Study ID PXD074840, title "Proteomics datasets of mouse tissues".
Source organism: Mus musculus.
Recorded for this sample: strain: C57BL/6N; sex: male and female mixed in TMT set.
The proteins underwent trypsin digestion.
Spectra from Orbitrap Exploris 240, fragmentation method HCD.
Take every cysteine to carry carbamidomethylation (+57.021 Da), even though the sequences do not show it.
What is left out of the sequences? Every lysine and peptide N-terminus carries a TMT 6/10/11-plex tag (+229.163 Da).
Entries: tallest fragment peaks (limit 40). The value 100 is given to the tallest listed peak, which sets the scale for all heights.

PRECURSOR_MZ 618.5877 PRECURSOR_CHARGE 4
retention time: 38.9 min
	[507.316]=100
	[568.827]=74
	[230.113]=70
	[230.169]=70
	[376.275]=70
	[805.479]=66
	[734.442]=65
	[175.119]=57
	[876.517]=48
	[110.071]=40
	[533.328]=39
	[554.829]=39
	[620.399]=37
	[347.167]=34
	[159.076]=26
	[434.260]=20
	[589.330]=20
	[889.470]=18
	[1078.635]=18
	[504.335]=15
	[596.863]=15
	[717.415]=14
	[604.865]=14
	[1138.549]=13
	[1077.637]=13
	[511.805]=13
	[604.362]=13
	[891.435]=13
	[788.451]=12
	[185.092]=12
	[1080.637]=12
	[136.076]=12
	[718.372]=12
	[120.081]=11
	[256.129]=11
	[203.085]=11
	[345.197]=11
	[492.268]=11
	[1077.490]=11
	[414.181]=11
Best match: GFVPSATSKPEGHESLVDR (fairly confident)
Modifications: only the fixed ones; Elemental formula: C103[13C]8H177N27[15N]2O34; Error: -0.2 ppm; Matched intensity: 27%; From protein: Valine--tRNA ligase (Vars1, Q9Z1Q9); Protein positions: 966-984; Species: Mus musculus
Annotated peaks:
	[507.316]=100 = ?
	[568.827]=74 = ?
	[230.113]=70 = ?
	[230.169]=70 = tag ion
	[376.275]=70 = ?
	[805.479]=66 = ?
	[734.442]=65 = ?
	[175.119]=57 = y1
	[876.517]=48 = ?
	[110.071]=40 = imm(H)
	[533.328]=39 = b3
	[554.829]=39 = ?
	[620.399]=37 = ?
	[347.167]=34 = ?
	[159.076]=26 = ?
	[434.260]=20 = b2
	[589.330]=20 = y5
	[889.470]=18 = ?
	[1078.635]=18 = ?
	[504.335]=15 = ?
	[596.863]=15 = ?
	[717.415]=14 = b5
	[604.865]=14 = ?
	[1138.549]=13 = y10
	[1077.637]=13 = ?
	[511.805]=13 = ?
	[604.362]=13 = ?
	[891.435]=13 = ?
	[788.451]=12 = b6
	[185.092]=12 = ?
	[1080.637]=12 = ?
	[136.076]=12 = ?
	[718.372]=12 = y6
	[120.081]=11 = imm(F)
	[256.129]=11 = internal PSA
	[203.085]=11 = ?
	[345.197]=11 = ?
	[492.268]=11 = ?
	[1077.490]=11 = ?
	[414.181]=11 = ?